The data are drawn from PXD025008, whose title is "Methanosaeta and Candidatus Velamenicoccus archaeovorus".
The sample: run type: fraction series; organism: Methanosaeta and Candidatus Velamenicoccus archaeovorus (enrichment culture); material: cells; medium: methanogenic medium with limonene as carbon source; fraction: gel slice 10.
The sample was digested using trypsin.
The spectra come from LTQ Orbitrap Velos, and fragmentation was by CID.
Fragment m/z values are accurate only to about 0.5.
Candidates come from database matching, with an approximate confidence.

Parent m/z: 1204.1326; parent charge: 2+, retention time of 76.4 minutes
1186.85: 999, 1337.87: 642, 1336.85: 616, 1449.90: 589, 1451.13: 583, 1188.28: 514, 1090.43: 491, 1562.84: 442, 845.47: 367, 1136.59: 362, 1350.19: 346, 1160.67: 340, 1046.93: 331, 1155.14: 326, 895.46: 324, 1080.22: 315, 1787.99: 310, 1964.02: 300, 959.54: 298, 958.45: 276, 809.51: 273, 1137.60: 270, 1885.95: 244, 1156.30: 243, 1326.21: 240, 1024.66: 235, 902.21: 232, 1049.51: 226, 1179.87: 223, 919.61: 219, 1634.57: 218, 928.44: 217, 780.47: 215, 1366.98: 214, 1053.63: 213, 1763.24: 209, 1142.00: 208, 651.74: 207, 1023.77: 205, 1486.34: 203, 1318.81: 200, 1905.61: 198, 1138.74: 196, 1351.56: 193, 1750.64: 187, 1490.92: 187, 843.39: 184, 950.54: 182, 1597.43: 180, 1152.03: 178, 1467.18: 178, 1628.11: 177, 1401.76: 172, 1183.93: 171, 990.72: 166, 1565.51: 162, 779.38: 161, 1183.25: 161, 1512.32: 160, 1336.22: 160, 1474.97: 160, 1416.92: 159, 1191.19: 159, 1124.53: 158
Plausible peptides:
#1 DISESLEALIEALKDEEYLVK [confident, 99%]
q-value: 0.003 | Measured neutral mass: 2406.251 Da
Assigned peaks:
1337.87 → y11 iso1
1336.85 → y11
1449.90 → y12
1090.43 → y19 2+
1562.84 → y13
845.47 → b8
1136.59 → y9
1046.93 → y18 2+
895.46 → y7
958.45 → b9
1137.60 → y9 iso1
1885.95 → b17
780.47 → y6
1053.63 → b10-H2O